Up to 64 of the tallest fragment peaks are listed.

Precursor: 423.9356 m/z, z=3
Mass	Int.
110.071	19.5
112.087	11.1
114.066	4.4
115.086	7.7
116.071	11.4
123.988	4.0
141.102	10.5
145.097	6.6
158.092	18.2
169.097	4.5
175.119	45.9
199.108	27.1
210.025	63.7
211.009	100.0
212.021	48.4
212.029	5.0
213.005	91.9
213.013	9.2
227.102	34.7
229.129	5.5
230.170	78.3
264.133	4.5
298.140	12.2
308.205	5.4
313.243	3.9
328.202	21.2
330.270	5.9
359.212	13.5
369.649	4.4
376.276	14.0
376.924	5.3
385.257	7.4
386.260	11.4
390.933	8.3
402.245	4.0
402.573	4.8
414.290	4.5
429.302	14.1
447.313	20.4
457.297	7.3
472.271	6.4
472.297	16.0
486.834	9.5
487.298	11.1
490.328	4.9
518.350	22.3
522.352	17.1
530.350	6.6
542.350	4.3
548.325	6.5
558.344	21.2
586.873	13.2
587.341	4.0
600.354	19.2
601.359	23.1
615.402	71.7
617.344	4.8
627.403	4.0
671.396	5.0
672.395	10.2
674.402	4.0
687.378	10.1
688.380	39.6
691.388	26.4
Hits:
- PEAK[TMT6plex]PAAK[TMT6plex], probability 0.99
Modifications: a TMT 6/10/11-plex tag on K4 and a TMT 6/10/11-plex tag on K8; Molecular formula: C52[13C]8H102N12[15N]2O15; Monoisotopic mass: 1268.7858 Da; Error: -0.7 ppm; Order not fixed by the main ion series: none
Annotation:
ion	m/z
y1 +K[TMT6plex]	376.28
y2 +A	447.31
y3 +A	518.35
y4 +P	615.40
y4++	308.21
y5++ +K[TMT6plex]	486.83
y6++ +A	522.35
y7++ +E	586.87
b2 +PE	227.10
b3 +A	298.14
b4++ +K[TMT6plex]	328.20
y2-H2O	429.30
a2	199.11
internal-EAK[TMT6plex]	558.34
cleaved tag	230.17

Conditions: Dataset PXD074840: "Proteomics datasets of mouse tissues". Sample from Mus musculus. The sample: strain: C57BL/6N; sex: male and female mixed in TMT set. The peptides come from proteins digested with trypsin. MS instrument: Orbitrap Exploris 240 | fragmentation: HCD.